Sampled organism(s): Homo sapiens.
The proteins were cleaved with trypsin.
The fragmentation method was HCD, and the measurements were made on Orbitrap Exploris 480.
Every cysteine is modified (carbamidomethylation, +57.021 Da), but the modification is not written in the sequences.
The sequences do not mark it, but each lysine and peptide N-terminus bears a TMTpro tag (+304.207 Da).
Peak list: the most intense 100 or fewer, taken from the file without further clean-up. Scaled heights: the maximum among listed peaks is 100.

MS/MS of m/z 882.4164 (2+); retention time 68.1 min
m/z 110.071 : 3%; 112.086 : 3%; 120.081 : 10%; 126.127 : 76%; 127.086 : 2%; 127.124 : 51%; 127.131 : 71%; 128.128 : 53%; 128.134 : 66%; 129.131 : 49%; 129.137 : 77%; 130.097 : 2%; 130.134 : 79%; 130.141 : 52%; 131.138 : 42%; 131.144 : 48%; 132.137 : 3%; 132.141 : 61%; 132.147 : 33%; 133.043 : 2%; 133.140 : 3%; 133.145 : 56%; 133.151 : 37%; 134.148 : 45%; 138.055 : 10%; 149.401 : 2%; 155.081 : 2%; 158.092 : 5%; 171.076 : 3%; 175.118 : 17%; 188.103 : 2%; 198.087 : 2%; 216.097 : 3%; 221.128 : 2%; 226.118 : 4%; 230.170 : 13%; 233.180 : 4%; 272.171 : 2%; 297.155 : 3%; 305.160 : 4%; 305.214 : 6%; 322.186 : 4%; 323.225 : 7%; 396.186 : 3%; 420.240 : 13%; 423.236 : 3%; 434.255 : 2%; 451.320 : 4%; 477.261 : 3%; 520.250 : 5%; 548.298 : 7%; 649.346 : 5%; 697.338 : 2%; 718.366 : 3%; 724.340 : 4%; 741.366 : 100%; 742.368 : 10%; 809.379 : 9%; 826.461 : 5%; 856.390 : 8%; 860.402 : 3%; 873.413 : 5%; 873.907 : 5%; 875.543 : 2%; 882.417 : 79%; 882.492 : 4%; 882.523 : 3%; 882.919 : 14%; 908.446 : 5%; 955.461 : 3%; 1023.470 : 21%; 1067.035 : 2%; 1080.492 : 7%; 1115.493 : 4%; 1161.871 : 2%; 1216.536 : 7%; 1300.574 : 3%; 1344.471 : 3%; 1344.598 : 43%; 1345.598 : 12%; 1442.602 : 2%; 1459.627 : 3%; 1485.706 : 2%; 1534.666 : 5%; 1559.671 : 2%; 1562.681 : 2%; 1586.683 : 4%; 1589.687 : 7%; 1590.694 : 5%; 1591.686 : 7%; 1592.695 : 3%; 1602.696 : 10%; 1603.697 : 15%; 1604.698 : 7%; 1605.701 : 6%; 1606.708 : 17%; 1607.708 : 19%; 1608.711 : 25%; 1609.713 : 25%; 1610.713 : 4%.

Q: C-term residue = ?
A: Arginine, symbol R.

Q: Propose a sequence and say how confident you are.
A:
- N(deam)GATCVDGFNTFR: 99%

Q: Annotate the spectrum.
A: 112.086: immonium R-NH3; 120.081: immonium F; 126.127: reporter ion; 127.124: reporter ion; 127.131: reporter ion; 128.128: reporter ion; 128.134: reporter ion; 129.131: reporter ion; 129.137: reporter ion; 130.134: reporter ion; 130.141: reporter ion; 131.138: reporter ion; 131.144: reporter ion; 132.137: reporter ion; 132.141: reporter ion; 132.147: reporter ion; 133.043: immonium C(cam); 133.140: reporter ion; 133.145: reporter ion; 133.151: reporter ion; 134.148: reporter ion; 158.092: y1-NH3; 175.118: y1; 188.103: NT-CO internal; 198.087: NT-H2O internal; 216.097: NT internal; 305.160: y2-NH3; 305.214: whole tag; 322.186: y2; 420.240: b1; 423.236: y3; 477.261: b2; 520.250: y4-NH3; 548.298: b3; 649.346: b4; 724.340: y6-NH3; 741.366: y6; 742.368: y6 13C; 809.379: b5; 856.390: y7; 873.413: precursor-H2O++; 882.417: precursor++; 882.919: precursor++ 13C; 908.446: b6; 955.461: y8; 1023.470: b7; 1080.492: b8; 1115.493: y9; 1216.536: y10; 1344.598: y12; 1345.598: y12 13C

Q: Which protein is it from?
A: Versican core protein (VCAN, P13611), residues 3138 to 3150.